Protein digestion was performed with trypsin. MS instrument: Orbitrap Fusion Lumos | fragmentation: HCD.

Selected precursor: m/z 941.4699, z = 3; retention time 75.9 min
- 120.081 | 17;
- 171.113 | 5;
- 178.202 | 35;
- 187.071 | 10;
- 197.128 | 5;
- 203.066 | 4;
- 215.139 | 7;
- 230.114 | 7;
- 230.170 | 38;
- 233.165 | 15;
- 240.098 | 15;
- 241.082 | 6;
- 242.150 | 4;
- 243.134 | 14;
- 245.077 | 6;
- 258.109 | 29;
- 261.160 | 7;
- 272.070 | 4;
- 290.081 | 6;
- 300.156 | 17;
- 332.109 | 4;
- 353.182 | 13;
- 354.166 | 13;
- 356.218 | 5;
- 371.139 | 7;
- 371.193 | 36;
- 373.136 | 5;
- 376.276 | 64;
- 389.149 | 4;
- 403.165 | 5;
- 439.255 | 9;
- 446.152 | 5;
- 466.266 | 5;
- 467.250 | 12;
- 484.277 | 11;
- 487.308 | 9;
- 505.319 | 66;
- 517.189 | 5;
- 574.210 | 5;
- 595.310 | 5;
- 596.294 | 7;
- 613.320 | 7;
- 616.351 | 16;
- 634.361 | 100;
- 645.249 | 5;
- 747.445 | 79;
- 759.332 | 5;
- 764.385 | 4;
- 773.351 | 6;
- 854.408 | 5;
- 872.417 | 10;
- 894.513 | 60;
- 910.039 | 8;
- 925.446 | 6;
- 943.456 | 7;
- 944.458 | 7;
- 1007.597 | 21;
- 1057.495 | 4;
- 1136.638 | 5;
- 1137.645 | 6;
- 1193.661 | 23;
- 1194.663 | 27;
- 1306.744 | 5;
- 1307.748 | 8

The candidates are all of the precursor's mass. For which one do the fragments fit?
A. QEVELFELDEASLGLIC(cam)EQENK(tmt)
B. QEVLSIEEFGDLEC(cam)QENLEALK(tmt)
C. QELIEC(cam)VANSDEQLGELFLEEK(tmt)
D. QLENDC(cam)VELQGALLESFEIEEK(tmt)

The answer is C, QELIEC(cam)VANSDEQLGELFLEEK(tmt).

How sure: almost certain, 99%
Ions assigned: 120.081 [imm(F)] | 171.113 [VA internal] | 187.071 [GE internal] | 203.066 [SD internal] | 215.139 [EL-CO internal] | 230.114 [a_2] | 230.170 [whole tag] | 233.165 [LF-CO internal] | 240.098 [b_2-H2O] | 241.082 [b_2-NH3] | 242.150 [QL internal] | 243.134 [EL internal] | 245.077 [DE internal] | 258.109 [b_2] | 261.160 [LF internal] | 272.070 [EC(cam)-H2O internal] | 290.081 [EC(cam) internal] | 300.156 [LGE internal] | 332.109 [SDE internal] | 353.182 [b_3-H2O] | 354.166 [b_3-NH3] | 356.218 [ELI internal] | 371.139 [EC(cam)V-H2O internal] | 371.193 [b_3] | 373.136 [DEQ internal] | 376.276 [y_1] | 389.149 [EC(cam)V internal] | 403.165 [IEC(cam) internal] | 446.152 [NSDE internal] | 466.266 [b_4-H2O] | 467.250 [b_4-NH3] | 484.277 [b_4] | 487.308 [y_2-H2O] | 505.319 [y_2] | 595.310 [b_5-H2O] | 596.294 [b_5-NH3] | 613.320 [b_5] | 616.351 [y_3-H2O] | 634.361 [y_3] | 747.445 [y_4] | 773.351 [b_6] | 854.408 [b_7-H2O] | 872.417 [b_7] | 894.513 [y_5] | 925.446 [b_8-H2O] | 943.456 [b_8] | 944.458 [b_8 iso1] | 1007.597 [y_6] | 1057.495 [b_9] | 1136.638 [y_7] | 1137.645 [y_7 iso1] | 1193.661 [y_8] | 1194.663 [y_8 iso1] | 1306.744 [y_9] | 1307.748 [y_9 iso1]